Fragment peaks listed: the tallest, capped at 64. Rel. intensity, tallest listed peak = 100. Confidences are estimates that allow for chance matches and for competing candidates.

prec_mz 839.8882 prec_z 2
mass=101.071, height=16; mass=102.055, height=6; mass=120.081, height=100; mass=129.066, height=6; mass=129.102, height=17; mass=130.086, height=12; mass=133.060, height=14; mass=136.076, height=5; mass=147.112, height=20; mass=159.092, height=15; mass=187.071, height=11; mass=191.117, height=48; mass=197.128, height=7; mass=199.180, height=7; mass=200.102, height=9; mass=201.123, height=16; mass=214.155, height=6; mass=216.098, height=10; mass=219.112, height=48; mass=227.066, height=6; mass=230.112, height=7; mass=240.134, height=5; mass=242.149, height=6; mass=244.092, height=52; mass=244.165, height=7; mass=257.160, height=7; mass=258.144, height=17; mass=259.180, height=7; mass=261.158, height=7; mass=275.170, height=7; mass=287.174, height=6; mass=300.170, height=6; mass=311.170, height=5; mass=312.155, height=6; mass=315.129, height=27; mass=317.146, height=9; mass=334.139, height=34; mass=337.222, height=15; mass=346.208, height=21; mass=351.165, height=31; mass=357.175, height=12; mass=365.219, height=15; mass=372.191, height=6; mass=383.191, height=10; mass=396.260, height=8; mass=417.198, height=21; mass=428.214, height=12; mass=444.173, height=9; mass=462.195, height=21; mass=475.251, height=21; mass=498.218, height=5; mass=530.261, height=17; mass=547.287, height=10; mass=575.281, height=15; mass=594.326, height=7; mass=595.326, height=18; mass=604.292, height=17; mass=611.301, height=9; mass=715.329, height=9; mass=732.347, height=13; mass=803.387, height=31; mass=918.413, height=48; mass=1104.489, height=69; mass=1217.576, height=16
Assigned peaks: 147.112 -> y(1) +K, 275.170 -> y(2) +Q, 346.208 -> y(3) +A, 475.251 -> y(4) +E, 604.292 -> y(5) +E, 732.347 -> y(6) +Q, 803.387 -> y(7) +A, 918.413 -> y(8) +D, 1104.489 -> y(9) +W, 1217.576 -> y(10) +L, 219.112 -> b(2) +FA, 334.139 -> b(3) +D, 462.195 -> b(4) +Q, 575.281 -> b(5) +L, 129.102 -> y(1)-H2O, 130.086 -> y(1)-NH3, 257.160 -> y(2)-H2O, 258.144 -> y(2)-NH3, 715.329 -> y(6)-NH3, 191.117 -> a(2), 547.287 -> a(5), 187.071 -> int AD, 200.102 -> int AQ, 214.155 -> int QL-CO, 216.098 -> int DQ-CO, 242.149 -> int QL, 244.092 -> int DQ, 300.170 -> int LW, 315.129 -> int ADQ, 357.175 -> int DQL, 428.214 -> int ADQL, 444.173 -> int DAQE, 101.071 -> Q immonium, 102.055 -> E immonium, 120.081 -> F immonium, 159.092 -> W immonium
Best hit: FADQLWDAQEEAQK
How sure: 99%
Formula: C74H107N19O26 | Monoisotopic mass: 1677.7635 Da | Error: -1.0 ppm | Intensity explained: 74% | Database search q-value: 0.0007 | Protein: Endonuclease LCL3 (DASC09_028880, A0AAV5QN32) | Observed mass: 1677.762 Da | Residues whose order the peaks leave open: F1-A2

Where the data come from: The sample comes from Saccharomycopsis capsularis. Recorded for this sample: strain: NRRL Y-17639; genotype: wild type; material: cells; medium: YPD agar; time: vegetative growth, 3 days. Proteolysis was carried out with trypsin. The mass spectrometer used for acquisition was Q Exactive. Peaks come from MaxQuant's processed lists, in which most multiply charged fragments are given as 1+.